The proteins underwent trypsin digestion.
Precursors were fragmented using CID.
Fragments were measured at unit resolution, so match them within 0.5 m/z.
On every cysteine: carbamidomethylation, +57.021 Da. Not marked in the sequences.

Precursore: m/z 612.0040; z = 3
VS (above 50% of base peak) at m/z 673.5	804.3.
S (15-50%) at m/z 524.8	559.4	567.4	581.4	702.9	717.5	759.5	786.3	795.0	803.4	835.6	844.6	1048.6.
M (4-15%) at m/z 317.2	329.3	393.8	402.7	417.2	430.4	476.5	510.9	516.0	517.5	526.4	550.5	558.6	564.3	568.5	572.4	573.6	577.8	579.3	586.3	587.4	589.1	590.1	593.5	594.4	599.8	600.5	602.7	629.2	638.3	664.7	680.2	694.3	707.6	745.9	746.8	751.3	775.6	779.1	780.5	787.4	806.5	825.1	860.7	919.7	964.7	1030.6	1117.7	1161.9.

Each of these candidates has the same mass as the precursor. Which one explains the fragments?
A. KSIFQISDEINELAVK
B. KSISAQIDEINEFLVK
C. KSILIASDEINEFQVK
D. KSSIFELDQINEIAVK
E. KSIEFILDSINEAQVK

Best fit: A
Match counts for b and y ions: 25 for A, 5 for B, 3 for C, 15 for D and 6 for E.

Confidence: 0.99
Identified fragments: 317.2 (y3) | 329.3 (b3) | 393.8 (y7++ or b7-H2O++) | 430.4 (y4) | 476.5 (b4) | 516.0 (y9++ or b9-H2O++) | 524.8 (b9++) | 550.5 (y10-H2O++) | 559.4 (y5) | 572.4 (b10-H2O++) | 581.4 (b10++) | 586.3 (b5-H2O) | 587.4 (b5-NH3) | 638.3 (b11++) | 673.5 (y6) | 702.9 (b12++) | 717.5 (b6) | 759.5 (b13++) | 795.0 (b14++) | 835.6 (b15-H2O++) | 844.6 (b15++) | 1030.6 (y9) | 1048.6 (b9) | 1117.7 (y10)